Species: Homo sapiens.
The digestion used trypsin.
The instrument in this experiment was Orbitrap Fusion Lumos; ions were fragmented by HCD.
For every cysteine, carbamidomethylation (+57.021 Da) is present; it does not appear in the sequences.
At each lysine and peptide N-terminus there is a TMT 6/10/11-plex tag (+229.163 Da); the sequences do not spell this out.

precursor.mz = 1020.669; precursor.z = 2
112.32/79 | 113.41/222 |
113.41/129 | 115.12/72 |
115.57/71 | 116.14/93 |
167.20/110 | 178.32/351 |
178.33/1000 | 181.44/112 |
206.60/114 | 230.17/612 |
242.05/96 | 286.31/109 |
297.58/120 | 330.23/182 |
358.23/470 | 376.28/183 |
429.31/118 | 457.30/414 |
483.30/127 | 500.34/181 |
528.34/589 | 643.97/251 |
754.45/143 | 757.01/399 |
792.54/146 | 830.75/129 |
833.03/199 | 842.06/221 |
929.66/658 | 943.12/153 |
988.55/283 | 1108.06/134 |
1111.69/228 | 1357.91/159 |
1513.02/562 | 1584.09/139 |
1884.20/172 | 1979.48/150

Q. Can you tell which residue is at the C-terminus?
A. The residue is lysine (K).

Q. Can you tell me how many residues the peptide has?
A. Its length is 10 residues.

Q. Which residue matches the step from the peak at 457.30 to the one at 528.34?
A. The spacing of 71.04 matches alanine (A), whose residue mass is 71.04.

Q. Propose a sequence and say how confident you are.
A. QVAPEKPVKK
ID confidence: 0.99

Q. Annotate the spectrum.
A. 230.17 whole tag, 330.23 a1, 358.23 b1, 376.28 y1, 429.31 a2, 457.30 b2, 500.34 a3, 528.34 b3, 643.97 y5(2+), 754.45 b5, 757.01 y7(2+), 792.54 y8(2+), 833.03 b9(2+), 842.06 y9(2+), 929.66 y4, 1111.69 b6, 1513.02 y7

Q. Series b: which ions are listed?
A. b1, b2, b3, b5, b6 and b9.